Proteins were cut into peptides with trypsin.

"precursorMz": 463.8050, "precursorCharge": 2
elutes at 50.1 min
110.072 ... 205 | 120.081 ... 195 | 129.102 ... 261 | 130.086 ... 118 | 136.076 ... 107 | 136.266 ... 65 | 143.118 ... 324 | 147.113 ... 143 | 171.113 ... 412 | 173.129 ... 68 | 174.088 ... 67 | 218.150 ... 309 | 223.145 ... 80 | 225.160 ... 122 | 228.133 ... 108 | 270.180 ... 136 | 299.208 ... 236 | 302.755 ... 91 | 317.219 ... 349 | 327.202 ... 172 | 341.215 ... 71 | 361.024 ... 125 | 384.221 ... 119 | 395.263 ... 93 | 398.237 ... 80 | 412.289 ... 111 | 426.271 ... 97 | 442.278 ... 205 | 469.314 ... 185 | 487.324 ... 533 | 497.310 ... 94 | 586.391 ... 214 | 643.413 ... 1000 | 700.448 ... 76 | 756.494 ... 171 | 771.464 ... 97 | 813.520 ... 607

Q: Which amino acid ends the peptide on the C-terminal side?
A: Lysine [K].

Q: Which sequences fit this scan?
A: LGLGVGIVAK (confidence 0.99)

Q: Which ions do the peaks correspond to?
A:
  129.102 y1-18
  130.086 y1-17
  143.118 a2
  147.113 y1
  171.113 b2
  218.150 y2
  228.133 int. GLG
  270.180 int. LGV
  299.208 y3-18
  317.219 y3
  327.202 int. GLGV
  341.215 b4
  412.289 y4-18
  469.314 a6
  487.324 y5
  497.310 b6
  586.391 y6
  643.413 y7
  756.494 y8
  813.520 y9

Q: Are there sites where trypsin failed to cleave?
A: No site was missed.

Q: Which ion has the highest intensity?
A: m/z 643.413 corresponds to y7, i.e. the last 7 residues (GVGIVAK), charge 1+.

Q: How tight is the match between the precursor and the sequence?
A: Using the theoretical m/z of 463.8053, one obtains an error of -0.7 ppm.